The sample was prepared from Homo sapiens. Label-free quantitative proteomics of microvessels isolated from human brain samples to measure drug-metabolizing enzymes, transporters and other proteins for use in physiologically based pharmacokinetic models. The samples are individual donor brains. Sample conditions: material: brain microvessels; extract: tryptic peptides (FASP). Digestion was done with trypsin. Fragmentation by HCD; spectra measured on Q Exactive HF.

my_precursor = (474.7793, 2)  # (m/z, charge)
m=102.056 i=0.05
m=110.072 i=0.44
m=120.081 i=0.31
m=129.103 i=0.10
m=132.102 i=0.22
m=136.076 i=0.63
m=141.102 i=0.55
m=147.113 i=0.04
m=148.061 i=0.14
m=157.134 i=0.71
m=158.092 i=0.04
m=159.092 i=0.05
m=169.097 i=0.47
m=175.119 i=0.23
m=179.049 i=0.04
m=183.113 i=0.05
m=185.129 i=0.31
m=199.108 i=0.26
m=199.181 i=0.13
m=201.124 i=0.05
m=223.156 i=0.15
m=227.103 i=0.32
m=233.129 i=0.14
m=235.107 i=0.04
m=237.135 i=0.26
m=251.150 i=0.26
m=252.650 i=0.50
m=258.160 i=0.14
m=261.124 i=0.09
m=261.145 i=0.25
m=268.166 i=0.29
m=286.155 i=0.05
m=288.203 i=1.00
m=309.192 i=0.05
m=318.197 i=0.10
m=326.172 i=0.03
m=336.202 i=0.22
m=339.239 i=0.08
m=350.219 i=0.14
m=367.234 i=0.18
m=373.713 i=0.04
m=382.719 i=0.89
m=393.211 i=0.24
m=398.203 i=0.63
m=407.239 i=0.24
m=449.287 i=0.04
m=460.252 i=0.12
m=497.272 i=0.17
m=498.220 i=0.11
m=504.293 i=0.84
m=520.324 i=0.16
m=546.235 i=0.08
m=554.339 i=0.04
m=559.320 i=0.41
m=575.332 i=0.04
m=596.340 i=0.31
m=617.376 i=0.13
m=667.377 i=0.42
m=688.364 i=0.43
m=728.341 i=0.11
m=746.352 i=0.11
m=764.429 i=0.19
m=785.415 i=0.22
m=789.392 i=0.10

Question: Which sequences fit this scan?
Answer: IAPAVVHIE - 99%

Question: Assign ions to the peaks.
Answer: 102.056 -> imm(E); 110.072 -> imm(H); 148.061 -> y1; 157.134 -> a2; 185.129 -> b2; 261.145 -> y2; 268.166 -> internal-PAV; 336.202 -> internal-VVH; 350.219 -> internal-VHI; 367.234 -> internal-PAVV; 373.713 -> y7-H2O++; 382.719 -> y7++; 398.203 -> y3; 407.239 -> internal-AVVH; 449.287 -> internal-VVHI; 497.272 -> y4; 504.293 -> internal-PAVVH; 596.340 -> y5; 617.376 -> internal-PAVVHI; 667.377 -> y6; 764.429 -> y7

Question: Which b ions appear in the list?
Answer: b2.

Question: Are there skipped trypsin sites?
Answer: No, none.